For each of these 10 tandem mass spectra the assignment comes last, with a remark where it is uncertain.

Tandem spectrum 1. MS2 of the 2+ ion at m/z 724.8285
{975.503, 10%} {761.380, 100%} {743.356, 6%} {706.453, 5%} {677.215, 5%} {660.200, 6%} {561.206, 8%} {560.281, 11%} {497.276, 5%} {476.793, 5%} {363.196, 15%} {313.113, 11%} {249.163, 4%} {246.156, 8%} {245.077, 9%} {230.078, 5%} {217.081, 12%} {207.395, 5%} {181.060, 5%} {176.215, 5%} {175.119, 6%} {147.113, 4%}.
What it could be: {"DENDTIPSVDTSR": "90%"}
Modifications: none; Precursor error: -0.2 ppm; Explained intensity: 63%
Assigned peaks: y1+ (175.119), a2+ (217.081), internal ND (230.078), b2+ (245.077), y3+ (363.196), y7+ (761.380), y9+ (975.503)

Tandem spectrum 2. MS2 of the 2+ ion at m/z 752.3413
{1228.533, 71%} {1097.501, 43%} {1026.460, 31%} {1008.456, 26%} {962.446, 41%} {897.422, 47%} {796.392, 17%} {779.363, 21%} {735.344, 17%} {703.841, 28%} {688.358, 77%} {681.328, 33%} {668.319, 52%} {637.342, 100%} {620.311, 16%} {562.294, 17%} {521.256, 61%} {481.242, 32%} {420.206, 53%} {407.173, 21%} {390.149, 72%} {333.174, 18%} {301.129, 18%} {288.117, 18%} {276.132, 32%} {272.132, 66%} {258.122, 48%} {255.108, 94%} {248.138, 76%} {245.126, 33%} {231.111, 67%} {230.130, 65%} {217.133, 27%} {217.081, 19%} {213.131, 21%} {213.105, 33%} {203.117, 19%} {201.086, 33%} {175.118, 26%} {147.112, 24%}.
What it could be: {"QFMAETQFTSGEK": "99%"}
Modifications: none; Precursor error: -2.1 ppm; Explained intensity: 44%
Assigned peaks: y1+ (147.112), internal AE (201.086), a2+ (248.138), b2-H2O+ (258.122), b2+ (276.132), y3+ (333.174), b3-NH3+ (390.149), b3+ (407.173), y4+ (420.206), y5+ (521.256), y6+ (668.319), y8+ (897.422), y9-H2O+ (1008.456), y9+ (1026.460), y10+ (1097.501), b11+ (1228.533)

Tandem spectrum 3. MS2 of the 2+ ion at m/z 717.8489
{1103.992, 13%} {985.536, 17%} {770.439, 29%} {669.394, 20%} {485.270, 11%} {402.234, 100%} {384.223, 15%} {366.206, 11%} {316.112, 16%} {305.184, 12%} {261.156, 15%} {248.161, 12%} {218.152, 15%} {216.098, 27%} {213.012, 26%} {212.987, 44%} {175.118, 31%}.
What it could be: {"TNSM[Oxidation]GSATGPLPGTK": "99%"}
Modifications: oxidation on M4; Precursor error: +0.8 ppm; Explained intensity: 56%
Assigned peaks: b2+ (216.098), y2+ (248.161), y3+ (305.184), y4-H2O+ (384.223), y4+ (402.234), y7+ (669.394), y8+ (770.439), y11+ (985.536)

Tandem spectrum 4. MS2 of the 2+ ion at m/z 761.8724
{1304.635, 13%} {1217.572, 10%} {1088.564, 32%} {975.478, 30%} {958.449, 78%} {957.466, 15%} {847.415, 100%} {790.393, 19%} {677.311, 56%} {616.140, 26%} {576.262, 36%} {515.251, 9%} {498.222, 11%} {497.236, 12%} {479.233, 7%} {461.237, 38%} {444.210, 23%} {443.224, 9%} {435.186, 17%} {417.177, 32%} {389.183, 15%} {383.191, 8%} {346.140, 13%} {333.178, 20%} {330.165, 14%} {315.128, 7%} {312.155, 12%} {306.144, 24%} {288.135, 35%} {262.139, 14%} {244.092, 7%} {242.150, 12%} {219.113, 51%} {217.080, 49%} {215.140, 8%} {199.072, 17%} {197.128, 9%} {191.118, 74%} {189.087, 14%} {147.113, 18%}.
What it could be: {"AFSEIQGLTDQADK": "99%"}
Modifications: none; Precursor error: -0.6 ppm; Explained intensity: 89%
Assigned peaks: y1+ (147.113), internal SE-CO (189.087), a2+ (191.118), internal LT-H2O (197.128), internal SE-H2O (199.072), internal LT (215.140), internal SE (217.080), b2+ (219.113), internal IQ (242.150), internal DQ (244.092), y2+ (262.139), b3-H2O+ (288.135), b3+ (306.144), internal SEI-H2O (312.155), internal DQA (315.128), internal SEI (330.165), y3+ (333.178), b4-H2O+ (417.177), b4+ (435.186), y4-H2O+ (443.224), y4-NH3+ (444.210), y4+ (461.237), y9-H2O++ (479.233), y5+ (576.262), y6+ (677.311), y7+ (790.393), y8+ (847.415), y9-H2O+ (957.466), y9-NH3+ (958.449), y9+ (975.478), y10+ (1088.564), y12+ (1304.635)

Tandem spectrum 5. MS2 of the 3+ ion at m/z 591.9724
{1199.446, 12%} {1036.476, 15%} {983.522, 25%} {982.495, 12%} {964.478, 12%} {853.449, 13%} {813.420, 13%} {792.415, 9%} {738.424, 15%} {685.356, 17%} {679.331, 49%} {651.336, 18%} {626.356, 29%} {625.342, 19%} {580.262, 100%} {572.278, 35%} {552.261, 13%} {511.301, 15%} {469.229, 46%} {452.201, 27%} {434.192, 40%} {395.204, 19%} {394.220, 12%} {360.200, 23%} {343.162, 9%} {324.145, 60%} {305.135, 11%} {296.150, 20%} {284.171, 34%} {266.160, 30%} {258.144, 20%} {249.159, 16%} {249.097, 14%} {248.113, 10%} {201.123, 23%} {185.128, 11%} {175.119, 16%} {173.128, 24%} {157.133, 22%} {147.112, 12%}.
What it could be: {"HWQQVLEDINVQHK": "99%"}
Modifications: none; Precursor error: -0.3 ppm; Explained intensity: 59%
Assigned peaks: y1+ (147.112), y2-H2O+ (266.160), y2+ (284.171), a2+ (296.150), b2+ (324.145), internal DIN (343.162), y3-H2O+ (394.220), y3-NH3+ (395.204), b3-H2O+ (434.192), b3+ (452.201), y4+ (511.301), b4+ (580.262), y5+ (625.342), a5+ (651.336), b5+ (679.331), y6+ (738.424), b6+ (792.415), y7+ (853.449), y8-H2O+ (964.478), y8+ (982.495), b8+ (1036.476)

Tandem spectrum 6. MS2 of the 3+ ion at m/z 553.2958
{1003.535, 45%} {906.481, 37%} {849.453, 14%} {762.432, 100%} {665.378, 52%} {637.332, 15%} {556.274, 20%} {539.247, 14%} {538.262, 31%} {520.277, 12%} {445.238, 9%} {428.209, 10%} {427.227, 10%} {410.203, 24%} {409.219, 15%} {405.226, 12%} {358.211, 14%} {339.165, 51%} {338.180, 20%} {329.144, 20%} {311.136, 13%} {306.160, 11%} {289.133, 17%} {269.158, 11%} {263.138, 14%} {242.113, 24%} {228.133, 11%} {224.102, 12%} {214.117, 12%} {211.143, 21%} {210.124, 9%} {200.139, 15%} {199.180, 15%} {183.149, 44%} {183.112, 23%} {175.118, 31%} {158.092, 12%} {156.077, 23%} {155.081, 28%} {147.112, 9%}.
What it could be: {"QVQAEVPGSPIFVMR": "99%"}
Modifications: none; Precursor error: -0.1 ppm; Explained intensity: 85%
Assigned peaks: internal PG (155.081), y1-NH3+ (158.092), y1+ (175.118), internal PI-CO (183.149), a2+ (200.139), b2-H2O+ (210.124), internal PI (211.143), internal PGS-H2O (224.102), b2+ (228.133), internal PGS (242.113), y2-NH3+ (289.133), y2+ (306.160), internal QAE-H2O (311.136), internal QAE (329.144), b3-H2O+ (338.180), b3-NH3+ (339.165), internal PIF (358.211), y3+ (405.226), b4-H2O+ (409.219), b4-NH3+ (410.203), b4+ (427.227), internal VQAE (428.209), b5-H2O+ (538.262), b5-NH3+ (539.247), b5+ (556.274), b6-H2O+ (637.332), y5+ (665.378), y6+ (762.432), y7+ (849.453), y8+ (906.481), y9+ (1003.535)

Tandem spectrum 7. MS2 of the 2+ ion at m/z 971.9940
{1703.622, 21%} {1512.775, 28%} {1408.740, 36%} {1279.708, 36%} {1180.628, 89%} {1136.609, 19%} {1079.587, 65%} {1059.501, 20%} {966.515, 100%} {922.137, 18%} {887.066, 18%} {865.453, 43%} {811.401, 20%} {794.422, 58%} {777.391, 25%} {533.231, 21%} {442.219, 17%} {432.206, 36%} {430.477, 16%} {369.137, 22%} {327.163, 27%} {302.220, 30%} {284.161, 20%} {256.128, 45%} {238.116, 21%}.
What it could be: {"TPGTSYEKLTSSSMGKIR": "60%", "anything else": "40%"}
Assigned peaks: b3-H2O+ (238.116), b3+ (256.128), y8+ (865.453), y9+ (966.515), y10+ (1079.587)

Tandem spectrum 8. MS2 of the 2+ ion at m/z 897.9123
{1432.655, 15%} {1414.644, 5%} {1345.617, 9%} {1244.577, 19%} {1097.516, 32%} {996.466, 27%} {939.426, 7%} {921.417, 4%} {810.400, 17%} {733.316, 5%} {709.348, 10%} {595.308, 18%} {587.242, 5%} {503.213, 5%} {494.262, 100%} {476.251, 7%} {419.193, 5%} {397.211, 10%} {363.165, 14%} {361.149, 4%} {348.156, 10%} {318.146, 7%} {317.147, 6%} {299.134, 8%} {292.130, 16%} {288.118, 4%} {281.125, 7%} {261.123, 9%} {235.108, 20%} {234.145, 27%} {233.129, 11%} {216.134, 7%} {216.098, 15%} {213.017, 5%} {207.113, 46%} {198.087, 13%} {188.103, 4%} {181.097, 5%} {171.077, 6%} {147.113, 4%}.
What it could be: {"AYQSTFTGETNTPYSK": "99%"}
Modifications: none; Precursor error: -0.4 ppm; Explained intensity: 88%
Assigned peaks: y1+ (147.113), internal QS-CO (188.103), internal QS-H2O (198.087), a2+ (207.113), internal QS (216.098), y2-H2O+ (216.134), internal PY-CO (233.129), y2+ (234.145), b2+ (235.108), internal PY (261.123), internal TGE (288.118), internal YQ (292.130), internal QST-H2O (299.134), internal QST (317.147), internal PYS (348.156), b3+ (363.165), y3+ (397.211), y4-H2O+ (476.251), y4+ (494.262), y5+ (595.308), y6+ (709.348), y7+ (810.400), y9+ (996.466), y10+ (1097.516), y11+ (1244.577), y12+ (1345.617), y13-H2O+ (1414.644), y13+ (1432.655)

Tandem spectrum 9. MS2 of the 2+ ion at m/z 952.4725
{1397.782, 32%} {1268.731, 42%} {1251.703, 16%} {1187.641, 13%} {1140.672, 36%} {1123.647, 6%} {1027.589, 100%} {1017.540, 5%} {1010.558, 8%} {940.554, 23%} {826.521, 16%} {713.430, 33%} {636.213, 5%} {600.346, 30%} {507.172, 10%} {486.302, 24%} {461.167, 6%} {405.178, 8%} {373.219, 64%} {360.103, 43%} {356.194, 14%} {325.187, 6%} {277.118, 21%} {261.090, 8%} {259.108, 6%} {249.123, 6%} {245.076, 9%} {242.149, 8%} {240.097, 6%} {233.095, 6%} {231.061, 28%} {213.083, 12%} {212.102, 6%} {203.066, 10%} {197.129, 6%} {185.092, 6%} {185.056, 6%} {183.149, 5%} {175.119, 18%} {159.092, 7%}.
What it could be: {"DDEFEQLSNLLNLPTR": "99%"}
Modifications: none; Precursor error: -1.0 ppm; Explained intensity: 87%
Assigned peaks: y1+ (175.119), a2+ (203.066), b2+ (231.061), internal QL (242.149), internal DE (245.076), internal EF-CO (249.123), internal EF-H2O (259.108), internal EF (277.118), internal NLP (325.187), y3-NH3+ (356.194), b3+ (360.103), y3+ (373.219), internal FEQ (405.178), y4+ (486.302), b4+ (507.172), y5+ (600.346), b5+ (636.213), y6+ (713.430), y7+ (826.521), y8+ (940.554), y9-NH3+ (1010.558), y9+ (1027.589), y10-NH3+ (1123.647), y10+ (1140.672), y11-NH3+ (1251.703), y11+ (1268.731), y12+ (1397.782)

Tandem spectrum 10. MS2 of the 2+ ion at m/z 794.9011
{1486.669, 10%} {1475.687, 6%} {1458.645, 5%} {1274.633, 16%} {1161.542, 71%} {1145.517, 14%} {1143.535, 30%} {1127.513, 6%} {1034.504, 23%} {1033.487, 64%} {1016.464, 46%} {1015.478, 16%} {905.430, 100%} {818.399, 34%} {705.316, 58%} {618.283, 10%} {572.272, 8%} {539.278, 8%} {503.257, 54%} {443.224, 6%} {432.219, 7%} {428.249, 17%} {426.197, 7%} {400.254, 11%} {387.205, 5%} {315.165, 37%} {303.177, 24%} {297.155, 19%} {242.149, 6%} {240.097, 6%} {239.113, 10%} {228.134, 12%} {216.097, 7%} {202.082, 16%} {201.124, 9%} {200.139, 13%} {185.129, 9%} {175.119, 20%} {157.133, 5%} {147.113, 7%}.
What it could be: {"AAATGAVAASAASGQAEGK": "90%"}
Modifications: none; Precursor error: +1.5 ppm; Explained intensity: 30%
Assigned peaks: y1+ (147.113), internal ASG (216.097), internal GAV (228.134), internal AVA (242.149), b4-H2O+ (297.155), b4+ (315.165), b6+ (443.224), y6-NH3+ (572.272), y9+ (818.399), y10+ (905.430), y15+ (1274.633)

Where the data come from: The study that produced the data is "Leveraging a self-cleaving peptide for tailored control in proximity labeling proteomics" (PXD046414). The sample was taken from Homo sapiens. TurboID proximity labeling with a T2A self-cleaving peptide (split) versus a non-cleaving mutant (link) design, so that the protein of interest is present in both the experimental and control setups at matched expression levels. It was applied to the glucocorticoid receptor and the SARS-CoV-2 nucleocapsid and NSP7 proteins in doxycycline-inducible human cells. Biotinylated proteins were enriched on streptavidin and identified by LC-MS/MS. The enzyme used for digestion was trypsin. Spectra were acquired on Q Exactive HF. Fragment m/z values are singly charged equivalents where a charge could be assigned, and as recorded otherwise.